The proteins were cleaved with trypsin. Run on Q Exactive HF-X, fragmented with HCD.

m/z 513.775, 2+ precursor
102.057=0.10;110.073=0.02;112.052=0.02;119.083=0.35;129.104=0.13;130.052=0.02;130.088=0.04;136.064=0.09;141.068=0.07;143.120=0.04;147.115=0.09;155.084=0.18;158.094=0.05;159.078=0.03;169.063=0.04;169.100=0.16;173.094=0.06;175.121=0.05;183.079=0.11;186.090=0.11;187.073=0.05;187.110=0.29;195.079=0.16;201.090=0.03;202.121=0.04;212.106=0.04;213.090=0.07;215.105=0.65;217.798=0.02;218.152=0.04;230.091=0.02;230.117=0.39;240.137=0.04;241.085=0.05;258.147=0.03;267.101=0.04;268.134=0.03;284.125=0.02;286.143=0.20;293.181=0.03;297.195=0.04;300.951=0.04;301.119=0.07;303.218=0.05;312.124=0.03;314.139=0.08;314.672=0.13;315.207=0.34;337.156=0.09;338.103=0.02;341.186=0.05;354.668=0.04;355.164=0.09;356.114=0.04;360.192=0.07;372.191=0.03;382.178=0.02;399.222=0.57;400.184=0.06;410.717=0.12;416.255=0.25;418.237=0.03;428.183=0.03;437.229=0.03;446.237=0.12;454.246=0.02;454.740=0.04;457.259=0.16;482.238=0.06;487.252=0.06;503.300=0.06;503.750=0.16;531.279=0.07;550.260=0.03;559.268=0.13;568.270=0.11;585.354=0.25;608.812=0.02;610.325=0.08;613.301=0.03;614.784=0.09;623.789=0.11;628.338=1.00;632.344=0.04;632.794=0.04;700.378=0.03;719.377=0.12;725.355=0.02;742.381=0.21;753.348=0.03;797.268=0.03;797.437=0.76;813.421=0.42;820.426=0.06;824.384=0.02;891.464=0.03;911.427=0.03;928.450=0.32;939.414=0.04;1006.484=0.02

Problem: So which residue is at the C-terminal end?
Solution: Arginine, R.

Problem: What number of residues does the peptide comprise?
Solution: 9 residues.

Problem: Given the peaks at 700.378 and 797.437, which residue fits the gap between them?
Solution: The interval measures 97.059 and matches proline (P), residue mass 97.053.

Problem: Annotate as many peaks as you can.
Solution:
797.437	y(7)
399.222	y(7)^2
230.117	b(2)
585.354	y(5)
457.259	y(4)
213.090	b(2)-17
341.186	internal PDK
158.094	y(1)-17
175.121	y(1)
454.740	y(8)-17^2
202.121	a(2)
212.106	b(2)-18
293.181	y(5)^2
700.378	y(6)
454.246	y(8)-18^2

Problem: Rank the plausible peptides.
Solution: TQPDKPQGR 0.99